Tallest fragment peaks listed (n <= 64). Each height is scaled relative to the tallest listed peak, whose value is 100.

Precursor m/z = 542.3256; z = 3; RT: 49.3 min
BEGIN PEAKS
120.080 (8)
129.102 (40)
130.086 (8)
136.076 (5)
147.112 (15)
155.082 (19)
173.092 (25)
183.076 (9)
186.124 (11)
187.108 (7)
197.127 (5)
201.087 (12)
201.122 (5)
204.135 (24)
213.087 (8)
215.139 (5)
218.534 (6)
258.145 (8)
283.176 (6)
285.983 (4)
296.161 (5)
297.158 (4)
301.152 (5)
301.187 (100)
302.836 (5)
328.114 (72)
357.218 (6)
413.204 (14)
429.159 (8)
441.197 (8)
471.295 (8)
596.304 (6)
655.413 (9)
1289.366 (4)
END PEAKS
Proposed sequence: EAIGKDKLLSVAVPGK
ID confidence: probable, 90%
Modifications: none
Chemical formula: C73H129N19O22
Theoretical neutral mass: 1623.9560 Da
Share of listed intensity explained: 65%
Precursor neutral mass: 1623.955 Da
Peak assignments:
BEGIN PEAKS
120.080 (8) [unknown]
129.102 (40) [y1-H2O]
130.086 (8) [y1-NH3]
136.076 (5) [unknown]
147.112 (15) [y1]
155.082 (19) [PG internal]
173.092 (25) [a2]
183.076 (9) [b2-H2O]
186.124 (11) [y2-H2O]
187.108 (7) [y2-NH3]
197.127 (5) [VP internal]
201.087 (12) [b2]
201.122 (5) [LS internal]
204.135 (24) [y2]
213.087 (8) [unknown]
215.139 (5) [unknown]
218.534 (6) [unknown]
258.145 (8) [SVA internal]
283.176 (6) [y3-H2O]
285.983 (4) [unknown]
296.161 (5) [b3-H2O]
297.158 (4) [unknown]
301.152 (5) [GKD internal]
301.187 (100) [y3]
302.836 (5) [unknown]
328.114 (72) [unknown]
357.218 (6) [unknown]
413.204 (14) [unknown]
429.159 (8) [unknown]
441.197 (8) [unknown]
471.295 (8) [y5]
596.304 (6) [b6-H2O]
655.413 (9) [unknown]
1289.366 (4) [unknown]
END PEAKS

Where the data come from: Sample details: material: conidial surface peptides (trypsin shaving); medium: potato dextrose agar. Enzyme used for proteolysis: trypsin. Tandem mass spectra were obtained on Q Exactive HF.